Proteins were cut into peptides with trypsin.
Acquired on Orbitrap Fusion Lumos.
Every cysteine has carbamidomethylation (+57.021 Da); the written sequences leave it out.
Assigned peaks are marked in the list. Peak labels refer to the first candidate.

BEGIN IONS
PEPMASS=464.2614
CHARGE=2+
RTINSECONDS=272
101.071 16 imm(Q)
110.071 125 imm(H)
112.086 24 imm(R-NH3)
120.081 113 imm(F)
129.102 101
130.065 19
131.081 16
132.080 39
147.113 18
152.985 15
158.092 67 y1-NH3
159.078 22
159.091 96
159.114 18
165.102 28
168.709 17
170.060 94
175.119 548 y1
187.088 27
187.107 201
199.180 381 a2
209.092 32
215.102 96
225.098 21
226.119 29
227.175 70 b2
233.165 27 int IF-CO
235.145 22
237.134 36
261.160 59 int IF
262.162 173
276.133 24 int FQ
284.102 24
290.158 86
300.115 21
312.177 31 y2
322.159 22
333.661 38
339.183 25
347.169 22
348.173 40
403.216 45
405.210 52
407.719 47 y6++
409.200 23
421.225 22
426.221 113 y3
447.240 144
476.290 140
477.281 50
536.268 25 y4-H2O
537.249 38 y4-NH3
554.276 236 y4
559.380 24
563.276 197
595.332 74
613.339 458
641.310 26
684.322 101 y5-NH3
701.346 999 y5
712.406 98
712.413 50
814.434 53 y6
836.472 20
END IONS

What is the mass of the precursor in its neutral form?
Taking the proton mass 1.00728 off the m/z and then multiplying by 2 gives 926.508 Da.

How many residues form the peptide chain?
Number of residues: 7.

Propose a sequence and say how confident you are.
LIFQNHR (very high, 99%)